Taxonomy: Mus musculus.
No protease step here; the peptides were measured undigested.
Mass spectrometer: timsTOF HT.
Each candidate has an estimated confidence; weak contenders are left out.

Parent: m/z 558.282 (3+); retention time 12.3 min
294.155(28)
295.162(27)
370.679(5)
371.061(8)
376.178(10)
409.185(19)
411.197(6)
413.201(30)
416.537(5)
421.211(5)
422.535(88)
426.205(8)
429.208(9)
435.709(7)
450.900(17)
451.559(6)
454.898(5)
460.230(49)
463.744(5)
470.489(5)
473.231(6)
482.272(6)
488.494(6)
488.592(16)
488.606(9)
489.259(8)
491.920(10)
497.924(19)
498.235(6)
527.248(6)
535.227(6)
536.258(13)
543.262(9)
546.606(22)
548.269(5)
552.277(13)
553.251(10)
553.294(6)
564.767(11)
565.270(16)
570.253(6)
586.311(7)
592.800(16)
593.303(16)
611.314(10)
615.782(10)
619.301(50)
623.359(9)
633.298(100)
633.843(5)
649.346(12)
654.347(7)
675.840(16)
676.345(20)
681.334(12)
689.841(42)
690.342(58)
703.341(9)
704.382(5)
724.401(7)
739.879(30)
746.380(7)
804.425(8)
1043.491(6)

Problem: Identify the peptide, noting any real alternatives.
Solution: GHVDSGKSTTTGHLIY [99%]

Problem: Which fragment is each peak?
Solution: [(295.162, "y2"), (804.425, "y7"), (690.342, "y13^2"), (739.879, "y14^2"), (294.155, "b3"), (409.185, "b4"), (681.334, "b7"), (536.258, "b11^2"), (564.767, "b12^2"), (633.298, "b13^2"), (689.841, "b14^2"), (746.380, "b15^2"), (535.227, "b6-H2O"), (376.178, "b8-NH3^2"), (426.205, "b9-H2O^2"), (527.248, "b11-H2O^2"), (552.277, "precursor-H2O^3"), (565.270, "b12^2 M+1")]

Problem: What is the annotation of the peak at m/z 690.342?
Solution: The ion y13^2 gives the peak at m/z 690.342; it corresponds to the last 13 residues (DSGKSTTTGHLIY), charge 2+.

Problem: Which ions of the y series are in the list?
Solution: y2, y7, y13 and y14.

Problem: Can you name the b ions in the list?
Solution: b3, b4, b7, b11, b12, b13, b14 and b15.